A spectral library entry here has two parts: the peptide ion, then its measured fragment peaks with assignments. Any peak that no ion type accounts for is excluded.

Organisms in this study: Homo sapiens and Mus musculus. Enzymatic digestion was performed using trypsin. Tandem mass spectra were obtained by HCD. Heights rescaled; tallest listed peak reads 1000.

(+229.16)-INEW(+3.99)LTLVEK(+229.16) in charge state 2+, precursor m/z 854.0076
-----
230.17,1000 tag ion
244.09,37 internal NE
315.26,185 a1
343.25,204 b1
376.28,438 y1
434.17,38 internal NEW(+3.99)
457.30,100 b2
505.32,188 y2
558.35,76 a3
586.34,116 b3
604.38,158 y3
717.47,125 y4
776.42,225 b4
818.52,175 y5
845.01,63 prec-H2O++
845.50,115 prec-NH3++
861.51,48 a5
889.50,163 b5
931.60,98 y6
972.53,48 b6-H2O
990.55,167 b6
1085.61,44 b7-H2O
1103.63,152 b7
1121.67,83 y7
1202.70,89 b8
1331.74,50 b9
1364.76,92 y9
-----
Assignment confidence: 90%

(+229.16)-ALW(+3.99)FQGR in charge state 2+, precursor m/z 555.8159
-----
112.09,42 imm(R-NH3)
120.08,135 imm(F)
158.09,150 y1-NH3
175.12,259 y1
215.11,92 y2-NH3
230.17,1000 tag ion
232.14,64 y2
273.21,136 a1
301.21,312 b1
343.17,53 y3-NH3
386.30,56 a2
414.29,240 b2
507.27,103 y4
604.36,435 b3
680.31,216 y5-NH3
697.34,108 y5
723.44,86 a4
751.43,175 b4
810.42,156 y6
851.49,39 a5
879.49,89 b5
-----
Assignment confidence: 90%

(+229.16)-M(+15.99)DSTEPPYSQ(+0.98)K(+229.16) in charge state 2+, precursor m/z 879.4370
-----
230.17,440 tag ion
376.27,229 y1
428.23,229 b2-CH4SO
445.20,34 internal PPYS
475.26,70 y6++
492.23,28 b2
505.32,68 y2
515.27,63 b3-CH4SO
579.26,27 b3
592.35,149 y3
616.31,109 b4-CH4SO
680.31,34 b4
745.35,409 b5-CH4SO
755.41,40 y4
781.36,47 a5
809.35,68 b5
842.41,52 b6-CH4SO
847.43,1000 prec-CH4SO++
852.46,132 y5
931.50,36 y6-H2O
949.52,735 y6
1060.54,30 y7-H2O
1078.55,74 y7
1179.62,37 y8
1266.64,79 y9
1318.60,40 b10-CH4SO
-----
Assignment confidence: 99%

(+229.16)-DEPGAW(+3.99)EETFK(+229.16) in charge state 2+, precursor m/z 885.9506
-----
226.12,79 internal PGA
230.17,1000 tag ion
345.20,721 b1
376.27,568 y1
416.19,92 internal PGAW(+3.99)
446.24,486 a2
474.24,596 b2
523.34,265 y2
592.29,62 y8-NH3++
624.39,261 y3
628.31,94 b4
753.44,97 y4
864.46,80 y5-H2O
876.95,78 prec-H2O++
882.48,139 y5
1072.55,85 y6
1297.66,370 y9
1395.63,57 b10
-----
Assignment confidence: 90%